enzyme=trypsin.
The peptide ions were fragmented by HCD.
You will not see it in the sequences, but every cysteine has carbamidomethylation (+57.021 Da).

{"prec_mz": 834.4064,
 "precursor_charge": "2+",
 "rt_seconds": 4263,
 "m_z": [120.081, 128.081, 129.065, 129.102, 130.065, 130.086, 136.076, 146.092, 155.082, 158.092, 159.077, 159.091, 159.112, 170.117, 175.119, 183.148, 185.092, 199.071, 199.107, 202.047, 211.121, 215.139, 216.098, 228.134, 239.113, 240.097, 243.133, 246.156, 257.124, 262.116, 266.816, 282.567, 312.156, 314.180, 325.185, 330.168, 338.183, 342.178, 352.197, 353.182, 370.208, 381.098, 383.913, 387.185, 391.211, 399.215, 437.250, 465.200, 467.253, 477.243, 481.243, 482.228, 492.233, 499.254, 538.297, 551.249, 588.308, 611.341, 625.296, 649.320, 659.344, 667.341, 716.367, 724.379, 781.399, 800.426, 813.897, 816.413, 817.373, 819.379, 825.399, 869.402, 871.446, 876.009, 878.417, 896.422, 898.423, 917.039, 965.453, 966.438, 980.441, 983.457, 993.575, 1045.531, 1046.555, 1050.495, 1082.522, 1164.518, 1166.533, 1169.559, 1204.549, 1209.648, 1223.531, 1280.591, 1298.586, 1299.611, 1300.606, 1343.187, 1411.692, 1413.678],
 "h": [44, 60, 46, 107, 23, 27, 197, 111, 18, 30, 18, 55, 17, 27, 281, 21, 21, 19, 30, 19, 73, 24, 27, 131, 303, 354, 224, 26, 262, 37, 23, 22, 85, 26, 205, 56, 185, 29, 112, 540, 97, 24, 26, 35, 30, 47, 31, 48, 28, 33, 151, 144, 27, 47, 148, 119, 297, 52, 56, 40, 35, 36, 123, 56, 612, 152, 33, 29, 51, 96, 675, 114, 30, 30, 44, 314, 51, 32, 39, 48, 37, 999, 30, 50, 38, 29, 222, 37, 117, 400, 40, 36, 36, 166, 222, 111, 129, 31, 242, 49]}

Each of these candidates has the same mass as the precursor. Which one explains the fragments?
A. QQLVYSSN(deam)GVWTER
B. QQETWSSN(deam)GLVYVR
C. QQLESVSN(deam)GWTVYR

C; QQLESVSN(deam)GWTVYR.

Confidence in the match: near certain, 99%
Matched peaks: 175.119 y1+; 338.183 y2+; 437.250 y3+; 538.297 y4+; 724.379 y5+; 781.399 y6+; 896.422 y7+; 983.457 y8+; 492.233 y8++; 1082.522 y9+; 1169.559 y10+; 1298.586 y11+; 1411.692 y12+; 257.124 b2+; 370.208 b3+; 499.254 b4+; 158.092 y1-NH3+; 878.417 y7-H2O+; 965.453 y8-H2O+; 966.438 y8-NH3+; 1280.591 y11-H2O+; 239.113 b2-H2O+; 240.097 b2-NH3+; 352.197 b3-H2O+; 353.182 b3-NH3+; 481.243 b4-H2O+; 482.228 b4-NH3+; 667.341 b6-H2O+; 869.402 b8-H2O+; 825.399 parent-H2O++; 215.139 int LE-CO; 243.133 int LE; 312.156 int LES-H2O; 330.168 int LES; 136.076 Imm-Y; 159.091 Imm-W